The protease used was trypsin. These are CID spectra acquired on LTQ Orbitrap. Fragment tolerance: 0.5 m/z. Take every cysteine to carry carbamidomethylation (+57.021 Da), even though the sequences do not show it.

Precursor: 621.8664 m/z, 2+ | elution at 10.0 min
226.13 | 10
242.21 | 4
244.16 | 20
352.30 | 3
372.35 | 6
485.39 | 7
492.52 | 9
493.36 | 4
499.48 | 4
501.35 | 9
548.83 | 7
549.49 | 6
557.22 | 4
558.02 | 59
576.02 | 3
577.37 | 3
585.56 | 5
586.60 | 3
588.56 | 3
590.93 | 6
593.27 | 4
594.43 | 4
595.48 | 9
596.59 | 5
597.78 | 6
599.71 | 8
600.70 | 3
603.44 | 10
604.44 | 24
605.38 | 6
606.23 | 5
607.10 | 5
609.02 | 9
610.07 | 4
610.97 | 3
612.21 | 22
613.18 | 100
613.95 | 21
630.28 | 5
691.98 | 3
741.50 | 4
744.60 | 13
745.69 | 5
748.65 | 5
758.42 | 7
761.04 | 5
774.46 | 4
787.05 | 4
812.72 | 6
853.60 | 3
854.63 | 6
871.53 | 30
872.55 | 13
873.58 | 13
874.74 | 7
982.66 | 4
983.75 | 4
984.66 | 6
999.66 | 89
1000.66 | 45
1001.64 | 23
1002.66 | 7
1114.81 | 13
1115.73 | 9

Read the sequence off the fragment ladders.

With a charge of 2+, the precursor at m/z 621.8664 amounts to 1241.718 Da as a neutral molecule.

Starting from water plus a proton (19.018), the y series reads from the C-terminus:
y2 244.16: +225.14 = tentatively K/Q + P, order unknown
y3 372.35: +128.19 = K/Q
y4 485.39: +113.04 = L/I
y6 744.60: +259.21 = tentatively C(+57.02) + V, or K/Q + M, order unknown
y7 873.58: +128.98 = E
y8 1001.64: +128.06 = K/Q
y9 1114.81: +113.17 = L/I
From the final y ion to the full peptide (MH+): 127.92 = K/Q

b ladder, read from the N-terminal end, beginning with a proton (1.007):
b2 242.21: +241.20 = tentatively K/Q + L/I, order unknown
b4 499.48: +257.27 = tentatively A + W, or C(+57.02) + P, or E + K/Q, or R + T, order unknown
b5 630.28: +130.80 = M
b6 758.42: +128.14 = K/Q
b7 871.53: +113.11 = L/I
b8 999.66: +128.13 = K/Q
Gap between the last b ion and the whole peptide (MH+, less water): 225.05 = tentatively K/Q + P, order unknown

Partial sequence: (K/Q)L(K/Q)EM(K/Q)L(K/Q)<225.14>. I and L are not distinguished.

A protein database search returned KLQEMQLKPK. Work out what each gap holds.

225.14: PK, 225.148 by calculation
Whole peptide: calculated 1241.717 Da, measured 1241.718.

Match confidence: 99%
Matched peaks: b2 = 242.21 | y2 = 244.16 | b3-H2O = 352.30 | y3 = 372.35 | y4 = 485.39 | y8-H2O++ = 492.52 | b4 = 499.48 | y8++ = 501.35 | y9++ = 558.02 | y5-H2O = 595.48 | precursor-H2O++ = 613.18 | b5 = 630.28 | b6-NH3 = 741.50 | y6 = 744.60 | y6 13C = 745.69 | b6 = 758.42 | b7-H2O = 853.60 | b7 = 871.53 | b7 13C = 872.55 | y7 = 873.58 | y7 13C = 874.74 | b8-NH3 = 982.66 | y8-NH3 = 984.66 | b8 = 999.66 | b8 13C = 1000.66 | y8 = 1001.64 | y8 13C = 1002.66 | y9 = 1114.81 | y9 13C = 1115.73